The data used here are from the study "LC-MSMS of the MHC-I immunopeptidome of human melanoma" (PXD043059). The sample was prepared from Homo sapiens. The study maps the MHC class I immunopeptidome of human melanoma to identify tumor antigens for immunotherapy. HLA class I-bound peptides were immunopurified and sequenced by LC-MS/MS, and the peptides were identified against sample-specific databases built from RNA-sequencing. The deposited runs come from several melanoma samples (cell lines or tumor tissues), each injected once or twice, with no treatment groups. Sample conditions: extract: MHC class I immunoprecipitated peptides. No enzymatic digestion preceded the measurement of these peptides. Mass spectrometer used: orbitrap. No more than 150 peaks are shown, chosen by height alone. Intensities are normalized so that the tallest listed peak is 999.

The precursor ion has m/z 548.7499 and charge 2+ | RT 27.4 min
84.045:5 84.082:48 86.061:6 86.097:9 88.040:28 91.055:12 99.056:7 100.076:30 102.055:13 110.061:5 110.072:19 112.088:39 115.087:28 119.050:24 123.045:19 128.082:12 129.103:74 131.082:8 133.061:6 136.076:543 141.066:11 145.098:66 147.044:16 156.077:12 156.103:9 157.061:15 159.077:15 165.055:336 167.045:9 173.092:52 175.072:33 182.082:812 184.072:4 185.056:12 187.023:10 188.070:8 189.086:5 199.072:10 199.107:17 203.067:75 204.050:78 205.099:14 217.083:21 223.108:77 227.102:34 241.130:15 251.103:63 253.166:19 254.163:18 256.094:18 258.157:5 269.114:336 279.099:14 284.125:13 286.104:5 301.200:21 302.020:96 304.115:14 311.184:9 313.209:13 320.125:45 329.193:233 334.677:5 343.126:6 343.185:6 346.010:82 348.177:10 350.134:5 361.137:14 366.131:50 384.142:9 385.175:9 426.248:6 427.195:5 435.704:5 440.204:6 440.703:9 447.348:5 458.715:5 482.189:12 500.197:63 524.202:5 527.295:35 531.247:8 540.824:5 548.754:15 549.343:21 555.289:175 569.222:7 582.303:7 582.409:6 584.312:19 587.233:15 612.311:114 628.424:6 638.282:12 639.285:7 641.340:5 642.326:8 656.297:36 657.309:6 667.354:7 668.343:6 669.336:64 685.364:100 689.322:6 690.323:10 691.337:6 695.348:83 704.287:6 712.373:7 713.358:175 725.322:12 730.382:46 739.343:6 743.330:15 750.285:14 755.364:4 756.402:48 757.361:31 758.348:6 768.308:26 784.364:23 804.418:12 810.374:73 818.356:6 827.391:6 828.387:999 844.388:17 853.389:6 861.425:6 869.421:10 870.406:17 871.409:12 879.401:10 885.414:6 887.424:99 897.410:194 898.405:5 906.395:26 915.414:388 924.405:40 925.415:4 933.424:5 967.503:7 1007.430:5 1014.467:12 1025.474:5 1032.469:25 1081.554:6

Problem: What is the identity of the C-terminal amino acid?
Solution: Tyrosine (Y).

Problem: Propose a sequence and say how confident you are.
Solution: ATRPEGTDSY
Posterior probability: 0.99

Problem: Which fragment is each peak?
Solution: [(84.045, "imm E-H2O"), (88.040, "imm D"), (102.055, "imm E"), (112.088, "imm R-NH3"), (131.082, "internal-GT-CO"), (136.076, "imm Y"), (141.066, "internal-GT-H2O"), (145.098, "a2"), (159.077, "internal-GT"), (173.092, "b2"), (175.072, "internal-DS-CO"), (182.082, "y1"), (185.056, "internal-DS-H2O"), (189.086, "internal-TD-CO"), (199.072, "internal-TD-H2O"), (199.107, "internal-PE-CO"), (203.067, "internal-DS"), (217.083, "internal-TD"), (227.102, "internal-PE"), (251.103, "y2-H2O"), (254.163, "internal-RP"), (258.157, "internal-TR"), (269.114, "y2"), (284.125, "internal-PEG"), (286.104, "internal-TDS-H2O"), (301.200, "a3"), (304.115, "internal-TDS"), (311.184, "b3-H2O"), (329.193, "b3"), (348.177, "b7-H2O^2"), (361.137, "internal-GTDS"), (366.131, "y3-H2O"), (384.142, "y3"), (385.175, "internal-PEGT"), (426.248, "b4"), (500.197, "internal-PEGTD"), (524.202, "y5-H2O"), (527.295, "a5"), (548.754, "parent^2"), (555.289, "b5"), (584.312, "a6"), (587.233, "internal-PEGTDS"), (612.311, "b6"), (685.364, "a7"), (695.348, "b7-H2O"), (713.358, "b7"), (768.308, "y7"), (810.374, "b8-H2O"), (828.387, "b8"), (887.424, "a9"), (897.410, "b9-H2O"), (898.405, "b9-H2O isotope"), (906.395, "y8-H2O"), (915.414, "b9"), (924.405, "y8"), (925.415, "y8 isotope")]

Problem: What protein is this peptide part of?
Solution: Rho guanine nucleotide exchange factor 17 (ARHGEF17, Q96PE2), residues 1440 to 1449.